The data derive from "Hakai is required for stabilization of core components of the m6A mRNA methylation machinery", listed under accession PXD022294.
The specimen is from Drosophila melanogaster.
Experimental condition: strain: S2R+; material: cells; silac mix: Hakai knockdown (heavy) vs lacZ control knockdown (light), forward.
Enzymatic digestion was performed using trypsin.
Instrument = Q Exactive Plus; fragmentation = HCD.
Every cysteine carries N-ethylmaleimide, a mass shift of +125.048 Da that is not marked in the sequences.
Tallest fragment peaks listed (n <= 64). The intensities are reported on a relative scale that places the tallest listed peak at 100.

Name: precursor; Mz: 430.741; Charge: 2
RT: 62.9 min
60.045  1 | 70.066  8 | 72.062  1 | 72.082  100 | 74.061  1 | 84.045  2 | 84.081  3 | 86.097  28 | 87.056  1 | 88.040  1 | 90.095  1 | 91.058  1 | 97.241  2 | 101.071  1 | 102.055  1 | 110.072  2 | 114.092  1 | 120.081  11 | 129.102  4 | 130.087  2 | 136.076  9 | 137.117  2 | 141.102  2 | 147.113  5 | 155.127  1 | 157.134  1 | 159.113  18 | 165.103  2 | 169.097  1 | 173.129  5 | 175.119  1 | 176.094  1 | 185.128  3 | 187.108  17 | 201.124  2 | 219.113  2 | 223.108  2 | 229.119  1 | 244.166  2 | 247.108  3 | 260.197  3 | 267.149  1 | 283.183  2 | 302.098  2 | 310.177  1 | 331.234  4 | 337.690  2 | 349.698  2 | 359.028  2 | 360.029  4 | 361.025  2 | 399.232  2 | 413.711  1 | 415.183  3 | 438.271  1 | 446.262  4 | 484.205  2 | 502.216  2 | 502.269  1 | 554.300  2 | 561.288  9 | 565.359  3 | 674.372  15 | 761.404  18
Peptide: VSIDDALK (confidence 0.99)
Chemical formula: C37H65N9O14; Calculated monoisotopic mass: 859.4651 Da; Share of listed intensity explained: 74%; Bond coverage: 7 of 7; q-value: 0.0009; Protein: Vacuolar protein sorting-associated protein 45 (Vps45, Q9VHB5); Position in protein: 382-389; Organism: Drosophila melanogaster; Observed mass: 859.467 Da
Peak labels: 147.113 [y1] | 260.197 [y2] | 331.234 [y3] | 446.262 [y4] | 561.288 [y5] | 674.372 [y6] | 337.690 [y6^2] | 761.404 [y7] | 187.108 [b2] | 129.102 [y1-H2O] | 130.087 [y1-NH3] | 169.097 [b2-H2O] | 159.113 [a2] | 157.134 [internal AL-CO] | 173.129 [internal SI-CO] | 185.128 [internal AL] | 201.124 [internal SI] | 229.119 [internal ID] | 302.098 [internal DDA] | 415.183 [internal IDDA] | 60.045 [imm(S)] | 72.082 [imm(V)] | 84.081 [imm(K-NH3)] | 86.097 [imm(L/I)] | 88.040 [imm(D)]